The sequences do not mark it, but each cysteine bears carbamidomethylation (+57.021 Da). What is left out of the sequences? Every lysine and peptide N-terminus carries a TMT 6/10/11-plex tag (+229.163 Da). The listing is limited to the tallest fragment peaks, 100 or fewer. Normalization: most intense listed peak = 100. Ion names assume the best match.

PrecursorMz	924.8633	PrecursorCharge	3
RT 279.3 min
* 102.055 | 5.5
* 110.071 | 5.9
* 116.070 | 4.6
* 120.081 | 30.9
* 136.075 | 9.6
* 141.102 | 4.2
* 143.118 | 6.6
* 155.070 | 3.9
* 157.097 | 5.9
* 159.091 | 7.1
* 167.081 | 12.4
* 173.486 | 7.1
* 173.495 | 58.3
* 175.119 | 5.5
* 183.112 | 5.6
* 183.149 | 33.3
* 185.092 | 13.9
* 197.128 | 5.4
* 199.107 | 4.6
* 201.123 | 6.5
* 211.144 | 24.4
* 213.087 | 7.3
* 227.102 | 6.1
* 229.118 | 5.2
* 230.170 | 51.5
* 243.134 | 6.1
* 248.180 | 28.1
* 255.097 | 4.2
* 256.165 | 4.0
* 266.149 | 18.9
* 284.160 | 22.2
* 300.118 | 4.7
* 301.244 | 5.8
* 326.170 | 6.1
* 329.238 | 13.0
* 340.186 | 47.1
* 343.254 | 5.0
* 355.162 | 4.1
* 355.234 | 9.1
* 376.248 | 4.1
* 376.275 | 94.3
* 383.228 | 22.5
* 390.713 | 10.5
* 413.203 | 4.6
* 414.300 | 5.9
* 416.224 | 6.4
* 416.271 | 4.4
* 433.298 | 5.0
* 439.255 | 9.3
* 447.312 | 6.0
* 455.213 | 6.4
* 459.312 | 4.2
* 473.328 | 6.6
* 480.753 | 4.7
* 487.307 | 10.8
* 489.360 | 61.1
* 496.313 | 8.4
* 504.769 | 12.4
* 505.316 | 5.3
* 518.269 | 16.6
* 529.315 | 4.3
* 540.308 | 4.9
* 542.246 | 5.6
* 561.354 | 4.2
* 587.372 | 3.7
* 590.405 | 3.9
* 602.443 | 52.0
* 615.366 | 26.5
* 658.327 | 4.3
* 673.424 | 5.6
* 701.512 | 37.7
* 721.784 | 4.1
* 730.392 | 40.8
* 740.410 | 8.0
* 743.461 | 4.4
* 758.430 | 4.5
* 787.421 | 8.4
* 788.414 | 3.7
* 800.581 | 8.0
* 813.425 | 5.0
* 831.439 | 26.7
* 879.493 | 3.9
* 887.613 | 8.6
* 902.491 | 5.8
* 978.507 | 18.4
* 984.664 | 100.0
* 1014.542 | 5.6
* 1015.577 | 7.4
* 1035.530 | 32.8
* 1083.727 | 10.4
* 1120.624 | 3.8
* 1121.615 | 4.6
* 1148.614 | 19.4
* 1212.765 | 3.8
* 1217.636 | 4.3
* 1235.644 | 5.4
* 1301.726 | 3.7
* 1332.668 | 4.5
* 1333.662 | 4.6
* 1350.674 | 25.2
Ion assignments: 376.275 is y1, 489.360 is y2, 602.443 is y3, 701.512 is y4, 800.581 is y5, 887.613 is y6, 984.664 is y7, 1083.727 is y8, 1212.765 is y9, 329.238 is b1, 416.271 is b2, 487.307 is b3, 615.366 is b4, 730.392 is b5, 831.439 is b6, 978.507 is b7, 1035.530 is b8, 1148.614 is b9, 1235.644 is b10, 1350.674 is b11, 813.425 is b6-H2O, 1217.636 is b10-H2O, 1332.668 is b11-H2O, 301.244 is a1, 459.312 is a3, 587.372 is a4, 1120.624 is a9, 157.097 is internal PS-CO, 167.081 is internal PS-H2O, 183.112 is internal IS-H2O, 183.149 is internal PL-CO, 185.092 is internal PS, 197.128 is internal VP, 201.123 is internal IS, 211.144 is internal PL, 213.087 is internal DP, 229.118 is internal EV, 243.134 is internal LE, 266.149 is internal VPS-H2O, 284.160 is internal VPS, 300.118 is internal SDP, 326.170 is internal DPL, 340.186 is internal PLE, 383.228 is internal VPSV, 413.203 is internal ISDP, 439.255 is internal PLEV, 455.213 is internal DPLE, 496.313 is internal PSVVI, 102.055 is Imm-E, 120.081 is Imm-F, 230.170 is tag ion, 1333.662 is b11-H2O 13C
Potential peptides:
- VSAQN[+0.9840]TFGISDPLEVPSVVIIK: 0.99
Modified residues: deamidation on N5; Calculated monoisotopic mass: 2771.5726 Da; Backbone bonds with an ion: 20 of 21

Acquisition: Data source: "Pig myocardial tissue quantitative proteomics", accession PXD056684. The material is from Sus scrofa domesticus. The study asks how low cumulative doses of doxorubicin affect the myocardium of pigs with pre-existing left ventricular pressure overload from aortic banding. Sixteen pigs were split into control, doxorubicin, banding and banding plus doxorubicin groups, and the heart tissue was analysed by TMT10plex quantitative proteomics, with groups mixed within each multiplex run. Sample conditions: strain: Large White; material: myocardial tissue. The digestion used trypsin. Acquisition details: instrument Orbitrap Fusion, fragmentation HCD.